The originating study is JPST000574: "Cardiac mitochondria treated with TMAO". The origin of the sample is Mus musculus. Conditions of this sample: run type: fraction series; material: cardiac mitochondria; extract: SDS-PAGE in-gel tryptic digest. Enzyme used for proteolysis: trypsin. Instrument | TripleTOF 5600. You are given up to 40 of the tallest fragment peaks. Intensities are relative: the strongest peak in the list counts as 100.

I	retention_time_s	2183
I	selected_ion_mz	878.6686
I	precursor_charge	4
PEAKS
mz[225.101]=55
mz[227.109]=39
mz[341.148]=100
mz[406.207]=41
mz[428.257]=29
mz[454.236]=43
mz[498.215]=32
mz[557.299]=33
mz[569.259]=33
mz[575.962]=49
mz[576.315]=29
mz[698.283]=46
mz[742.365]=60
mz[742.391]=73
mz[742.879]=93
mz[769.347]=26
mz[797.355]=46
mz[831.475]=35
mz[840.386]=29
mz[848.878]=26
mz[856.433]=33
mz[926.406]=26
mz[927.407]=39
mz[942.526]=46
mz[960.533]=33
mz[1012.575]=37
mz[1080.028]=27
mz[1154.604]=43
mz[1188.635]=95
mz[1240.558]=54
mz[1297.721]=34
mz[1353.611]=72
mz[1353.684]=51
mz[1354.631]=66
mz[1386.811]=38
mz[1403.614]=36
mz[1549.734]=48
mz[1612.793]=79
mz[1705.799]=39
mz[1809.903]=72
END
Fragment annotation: 341.148 int(PEN); 225.101 b2; 1240.558 b11; 797.355 b7; 698.283 b6; 406.207 y3; 1705.799 y15; 569.259 b5; 498.215 b4; 1080.028 y19 2+; 926.406 b8
Likeliest peptide: SHC(+57.02)IAEVEKDAIPENLPPLTADFAEDKDVC(+57.02)K
Confidence: 90%
Mass error: -5.5 ppm
Matched intensity: 26%
Bonds covered: 10 of 30